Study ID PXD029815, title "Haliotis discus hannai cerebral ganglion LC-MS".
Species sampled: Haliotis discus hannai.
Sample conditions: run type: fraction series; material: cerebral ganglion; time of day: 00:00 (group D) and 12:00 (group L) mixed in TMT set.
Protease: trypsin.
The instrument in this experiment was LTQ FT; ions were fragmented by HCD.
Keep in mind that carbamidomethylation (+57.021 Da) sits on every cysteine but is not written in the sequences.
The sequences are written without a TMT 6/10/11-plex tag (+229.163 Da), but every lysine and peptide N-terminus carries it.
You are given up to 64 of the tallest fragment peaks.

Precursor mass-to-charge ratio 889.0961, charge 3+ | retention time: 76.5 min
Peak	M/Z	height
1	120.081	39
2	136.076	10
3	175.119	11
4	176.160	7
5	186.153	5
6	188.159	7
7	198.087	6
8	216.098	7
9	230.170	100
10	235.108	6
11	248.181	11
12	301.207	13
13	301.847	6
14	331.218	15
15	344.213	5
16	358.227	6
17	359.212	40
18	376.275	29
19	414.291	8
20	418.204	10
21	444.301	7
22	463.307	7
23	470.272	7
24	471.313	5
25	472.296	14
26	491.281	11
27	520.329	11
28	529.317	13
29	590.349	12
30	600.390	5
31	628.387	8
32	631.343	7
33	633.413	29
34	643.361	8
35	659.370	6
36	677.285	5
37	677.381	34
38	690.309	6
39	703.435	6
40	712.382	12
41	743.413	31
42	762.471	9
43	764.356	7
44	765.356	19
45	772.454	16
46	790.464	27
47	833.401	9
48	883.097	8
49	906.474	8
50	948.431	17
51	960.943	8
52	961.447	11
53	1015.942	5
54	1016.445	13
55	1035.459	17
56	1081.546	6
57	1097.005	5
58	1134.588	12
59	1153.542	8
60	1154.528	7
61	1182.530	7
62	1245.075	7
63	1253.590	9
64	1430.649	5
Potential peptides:
1. AGPP[Oxidation]GSP[Oxidation]GAQGPP[Oxidation]GPSGATGLSGDGGER, very low, 35%
Measured neutral mass: 2664.266 Da
Annotated peaks: 175.12 [y1], 230.17 [cleaved tag], 301.21 [b1], 358.23 [b2], 418.20 [y4], 677.29 [y7], 712.38 [b6], 764.36 [y17²⁺], 883.10 [prec-H2O³⁺], 948.43 [y10], 1081.55 [b10], 1154.53 [y26²⁺], 1430.65 [y16]